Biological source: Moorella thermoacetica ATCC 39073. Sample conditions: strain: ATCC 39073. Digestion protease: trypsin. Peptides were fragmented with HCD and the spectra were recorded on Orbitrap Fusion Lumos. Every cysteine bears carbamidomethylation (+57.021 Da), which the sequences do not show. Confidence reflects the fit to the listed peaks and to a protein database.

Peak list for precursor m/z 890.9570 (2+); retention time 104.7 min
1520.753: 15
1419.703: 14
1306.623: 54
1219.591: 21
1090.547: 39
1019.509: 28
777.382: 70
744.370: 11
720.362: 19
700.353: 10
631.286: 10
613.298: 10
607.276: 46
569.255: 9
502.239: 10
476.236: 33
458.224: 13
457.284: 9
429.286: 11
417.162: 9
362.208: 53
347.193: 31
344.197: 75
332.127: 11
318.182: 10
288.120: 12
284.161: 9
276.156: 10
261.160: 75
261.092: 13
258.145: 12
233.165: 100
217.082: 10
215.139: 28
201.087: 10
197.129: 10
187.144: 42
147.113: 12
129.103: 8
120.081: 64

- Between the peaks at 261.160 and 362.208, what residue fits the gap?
  Spacing 101.048 -> threonine (T), residue mass 101.048.

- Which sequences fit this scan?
  FLTLSEAELGLMEAEK
ID confidence: 99%

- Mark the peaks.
  y1+: 147.113
y2+: 276.156
y3+: 347.193
y4+: 476.236
y5+: 607.276
y6+: 720.362
y7+: 777.382
y9+: 1019.509
y10+: 1090.547
y11+: 1219.591
y12+: 1306.623
y13+: 1419.703
y14+: 1520.753
b2+: 261.160
b3+: 362.208
y1-H2O+: 129.103
y2-H2O+: 258.145
y4-H2O+: 458.224
b3-H2O+: 344.197
b4-H2O+: 457.284
a2+: 233.165
internal LT-CO: 187.144
internal LT-H2O: 197.129
internal EA: 201.087
internal LT: 215.139
internal SE: 217.082
internal ME: 261.092
internal SEA: 288.120
internal MEA: 332.127
internal SEAE: 417.162
imm F: 120.081